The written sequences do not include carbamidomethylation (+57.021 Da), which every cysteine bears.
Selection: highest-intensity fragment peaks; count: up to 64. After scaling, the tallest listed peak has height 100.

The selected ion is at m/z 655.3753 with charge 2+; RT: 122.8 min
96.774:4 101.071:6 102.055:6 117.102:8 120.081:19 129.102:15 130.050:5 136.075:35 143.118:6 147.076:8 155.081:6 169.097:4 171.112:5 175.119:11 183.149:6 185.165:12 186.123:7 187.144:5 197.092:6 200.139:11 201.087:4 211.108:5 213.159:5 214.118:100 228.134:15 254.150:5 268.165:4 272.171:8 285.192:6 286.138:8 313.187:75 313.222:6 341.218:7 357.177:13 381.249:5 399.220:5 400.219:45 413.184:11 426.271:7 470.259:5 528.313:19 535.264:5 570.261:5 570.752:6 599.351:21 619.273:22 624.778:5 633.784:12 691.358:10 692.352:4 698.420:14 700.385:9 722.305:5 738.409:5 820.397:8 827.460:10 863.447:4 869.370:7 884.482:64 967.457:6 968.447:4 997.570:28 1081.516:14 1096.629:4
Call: VNVIGEVAKPGVQ 99%
Chemical formula: C58H100N16O18
Calculated mass: 1308.7402 Da
Intensity explained: 63%
Bonds covered: 9 of 12
Precursor neutral mass: 1308.736 Da
Termini: one end was not made by the enzyme
Order not shown by the fragments: V1-N2, P10-V12
Peaks accounted for:
96.774 4 ?
101.071 6 imm(Q)
102.055 6 imm(E)
117.102 8 ?
120.081 19 ?
129.102 15 ?
130.050 5 y1-NH3
136.075 35 ?
143.118 6 internal IG-CO
147.076 8 y1
155.081 6 internal PG
169.097 4 ?
171.112 5 internal IG
175.119 11 ?
183.149 6 ?
185.165 12 internal VI-CO
186.123 7 a2
187.144 5 ?
197.092 6 b2-NH3
200.139 11 internal AK
201.087 4 ?
211.108 5 ?
213.159 5 internal VI
214.118 100 b2
228.134 15 y2-H2O
254.150 5 internal PGV
268.165 4 ?
272.171 8 ?
285.192 6 a3
286.138 8 y3-NH3
313.187 75 b3
313.222 6 ?
341.218 7 ?
357.177 13 internal GEVA
381.249 5 ?
399.220 5 ?
400.219 45 y4
413.184 11 ?
426.271 7 b4
470.259 5 ?
528.313 19 y5
535.264 5 ?
570.261 5 ?
570.752 6 ?
599.351 21 y6
619.273 22 ?
624.778 5 ?
633.784 12 ?
691.358 10 ?
692.352 4 ?
698.420 14 y7
700.385 9 ?
722.305 5 ?
738.409 5 ?
820.397 8 ?
827.460 10 y8
863.447 4 ?
869.370 7 ?
884.482 64 y9
967.457 6 ?
968.447 4 ?
997.570 28 y10
1081.516 14 ?
1096.629 4 y11

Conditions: Conditions of this sample: organism: Synechococcus; treatment: cyanophage infection. Protease for the digest: trypsin. Acquisition: HCD on Q Exactive.